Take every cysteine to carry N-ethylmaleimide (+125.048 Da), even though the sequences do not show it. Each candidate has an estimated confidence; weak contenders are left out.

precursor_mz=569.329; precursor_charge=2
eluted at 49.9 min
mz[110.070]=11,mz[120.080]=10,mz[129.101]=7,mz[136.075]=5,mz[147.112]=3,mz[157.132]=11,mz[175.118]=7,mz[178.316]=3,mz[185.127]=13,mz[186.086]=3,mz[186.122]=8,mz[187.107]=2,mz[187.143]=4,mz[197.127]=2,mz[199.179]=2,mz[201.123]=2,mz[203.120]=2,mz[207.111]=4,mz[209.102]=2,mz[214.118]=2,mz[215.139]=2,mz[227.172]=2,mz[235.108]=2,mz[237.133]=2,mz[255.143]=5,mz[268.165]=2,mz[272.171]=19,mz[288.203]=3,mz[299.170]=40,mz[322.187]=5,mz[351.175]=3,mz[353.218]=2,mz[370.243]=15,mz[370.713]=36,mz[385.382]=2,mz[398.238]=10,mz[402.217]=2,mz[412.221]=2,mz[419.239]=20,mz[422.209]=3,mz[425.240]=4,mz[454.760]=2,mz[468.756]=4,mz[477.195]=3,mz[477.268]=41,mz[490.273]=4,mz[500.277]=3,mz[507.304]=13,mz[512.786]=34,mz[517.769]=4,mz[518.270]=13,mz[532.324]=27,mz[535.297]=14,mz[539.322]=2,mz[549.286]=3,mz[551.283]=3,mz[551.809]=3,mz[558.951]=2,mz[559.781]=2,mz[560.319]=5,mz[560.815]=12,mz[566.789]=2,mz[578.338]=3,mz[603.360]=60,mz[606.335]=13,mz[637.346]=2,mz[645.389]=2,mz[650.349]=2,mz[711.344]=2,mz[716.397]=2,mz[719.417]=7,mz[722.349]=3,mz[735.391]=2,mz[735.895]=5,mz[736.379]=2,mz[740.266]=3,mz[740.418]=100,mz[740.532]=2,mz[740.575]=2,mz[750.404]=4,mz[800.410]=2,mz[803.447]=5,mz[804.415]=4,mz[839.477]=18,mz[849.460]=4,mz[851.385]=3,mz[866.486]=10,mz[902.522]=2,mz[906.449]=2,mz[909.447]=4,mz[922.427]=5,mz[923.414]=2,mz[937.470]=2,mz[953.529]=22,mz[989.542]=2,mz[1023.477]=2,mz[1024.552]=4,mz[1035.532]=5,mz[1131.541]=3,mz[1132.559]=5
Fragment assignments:
y1	175.118
y2	272.171
y3	419.239
y4	532.324
y5	603.360
y6	740.418
y6²⁺	370.713
y8	953.529
y8²⁺	477.268
y9²⁺	512.786
b2	185.127
b3	299.170
b4	398.238
b5	535.297
b6	606.335
b7	719.417
b8	866.486
y2-NH3	255.143
y3-NH3	402.217
y8-NH3²⁺	468.756
b5-NH3	518.270
b8-NH3	849.460
a2	157.132
a4	370.243
a5	507.304
a6	578.338
precursor-H2O²⁺	560.319
precursor-NH3²⁺	560.815
int(AN)	186.086
int(NV-CO)	186.122
int(HA)	209.102
int(NV)	214.118
int(VH)	237.133
int(HAL)	322.187
int(NVH)	351.175
imm(H)	110.070
imm(F)	120.080
Suggested sequence: LANVHALFPR
Conf.: 99%
Mods: none
Formula: C53H84N16O12
Intensity explained: 75%
Backbone bonds with an ion: 9 of 9
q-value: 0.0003
Observed mass: 1136.643 Da
Order not shown by the fragments: none

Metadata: The study covers Yarrowia lipolytica and Rhodotorula toruloides. Recorded for this sample: strain: IFO0880; material: cells; method: label-free data-dependent acquisition, Orbitrap Fusion Lumos. The proteins had been digested by trypsin. Fragmentation was carried out by HCD.